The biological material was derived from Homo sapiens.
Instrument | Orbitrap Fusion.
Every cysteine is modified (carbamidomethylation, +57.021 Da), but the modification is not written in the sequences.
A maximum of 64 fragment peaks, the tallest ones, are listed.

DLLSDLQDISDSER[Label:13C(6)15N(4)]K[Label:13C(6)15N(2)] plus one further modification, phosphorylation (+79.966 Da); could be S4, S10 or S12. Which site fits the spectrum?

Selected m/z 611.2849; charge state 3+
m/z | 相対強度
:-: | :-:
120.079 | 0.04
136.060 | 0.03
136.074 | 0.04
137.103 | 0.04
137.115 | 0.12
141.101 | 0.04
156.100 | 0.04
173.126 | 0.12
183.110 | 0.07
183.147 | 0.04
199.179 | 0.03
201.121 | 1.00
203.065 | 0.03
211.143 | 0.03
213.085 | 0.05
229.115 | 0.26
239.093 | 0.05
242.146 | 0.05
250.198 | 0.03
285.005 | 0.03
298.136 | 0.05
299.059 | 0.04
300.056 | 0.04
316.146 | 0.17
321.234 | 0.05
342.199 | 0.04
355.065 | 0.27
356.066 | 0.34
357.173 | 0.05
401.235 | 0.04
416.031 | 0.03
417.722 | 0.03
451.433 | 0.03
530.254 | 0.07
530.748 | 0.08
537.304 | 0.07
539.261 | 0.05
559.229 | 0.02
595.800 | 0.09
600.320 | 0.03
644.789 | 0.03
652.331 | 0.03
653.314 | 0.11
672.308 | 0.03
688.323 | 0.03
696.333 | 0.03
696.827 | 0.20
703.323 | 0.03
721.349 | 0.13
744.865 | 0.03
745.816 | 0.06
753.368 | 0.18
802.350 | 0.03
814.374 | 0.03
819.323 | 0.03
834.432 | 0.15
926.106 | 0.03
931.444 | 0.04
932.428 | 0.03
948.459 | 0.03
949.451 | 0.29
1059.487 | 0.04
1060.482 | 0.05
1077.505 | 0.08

Checked against y4 at 537.304 and y5 at 652.331: S10 fits, no fit for S12. There is a fit between y10²⁺ at 644.789 and y6 at 819.323 and S10, and none between y10²⁺ at 644.789 and y6 at 819.323 and S4. The site is S10, that is, DLLSDLQDIS[Phospho]DSER[Label:13C(6)15N(4)]K[Label:13C(6)15N(2)].

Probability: 99%
Matched peaks: y1-H2O (137.115), a2 (201.121), int(SD) (203.065), b2 (229.115), int(LQ) (242.146), int(LSD-H2O) (298.136), int(LSD) (316.146), y2 (321.234), b3 (342.199), int(DLQ) (357.173), y7-H3PO4²⁺ (417.722), y4 (537.304), y9-H3PO4²⁺ (539.261), y10-H3PO4²⁺ (595.800), y10²⁺ (644.789), y5 (652.331), y11-H3PO4²⁺ (653.314), y12-H3PO4²⁺ (696.827), y6-H3PO4 (721.349), y12²⁺ (745.816), y13-H3PO4²⁺ (753.368), y13²⁺ (802.350), y6 (819.323), y7-H3PO4 (834.432), y8-H3PO4 (949.451), y9-H3PO4 (1077.505)